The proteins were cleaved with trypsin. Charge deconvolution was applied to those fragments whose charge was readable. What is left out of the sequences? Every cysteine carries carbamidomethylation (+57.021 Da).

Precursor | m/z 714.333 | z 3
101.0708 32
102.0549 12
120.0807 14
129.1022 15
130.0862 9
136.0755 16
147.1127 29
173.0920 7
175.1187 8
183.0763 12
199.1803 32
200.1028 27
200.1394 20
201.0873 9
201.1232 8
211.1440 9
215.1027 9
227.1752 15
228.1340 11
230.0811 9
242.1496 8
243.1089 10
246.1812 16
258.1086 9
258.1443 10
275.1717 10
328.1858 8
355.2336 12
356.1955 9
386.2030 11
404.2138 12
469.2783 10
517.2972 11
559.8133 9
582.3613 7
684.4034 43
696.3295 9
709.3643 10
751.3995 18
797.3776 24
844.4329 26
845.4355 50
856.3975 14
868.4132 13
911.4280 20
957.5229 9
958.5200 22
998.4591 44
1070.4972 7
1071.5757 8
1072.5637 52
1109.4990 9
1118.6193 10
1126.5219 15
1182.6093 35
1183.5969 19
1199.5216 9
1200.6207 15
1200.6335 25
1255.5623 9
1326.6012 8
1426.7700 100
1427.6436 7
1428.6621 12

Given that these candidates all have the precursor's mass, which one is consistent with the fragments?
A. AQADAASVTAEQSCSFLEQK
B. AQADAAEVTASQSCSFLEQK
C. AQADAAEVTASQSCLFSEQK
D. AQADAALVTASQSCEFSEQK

Pick A, AQADAASVTAEQSCSFLEQK.

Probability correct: 0.99
Annotated peaks:
- y1, 147.1127
- y2, 275.1717
- y3, 404.2138
- y4, 517.2972
- y6, 751.3995
- y7, 911.4280
- y8, 998.4591
- y9, 1126.5219
- y10, 1255.5623
- y11, 1326.6012
- y12, 1427.6436
- b2, 200.1028
- y1-H2O, 129.1022
- y1-NH3, 130.0862
- y2-NH3, 258.1443
- y3-H2O, 386.2030
- y9-NH3, 1109.4990
- b2-NH3, 183.0763
- b8-H2O, 696.3295
- b9-H2O, 797.3776
- b10-H2O, 868.4132
- int. ADA, 258.1086
- immonium Q, 101.0708
- immonium E, 102.0549
- immonium F, 120.0807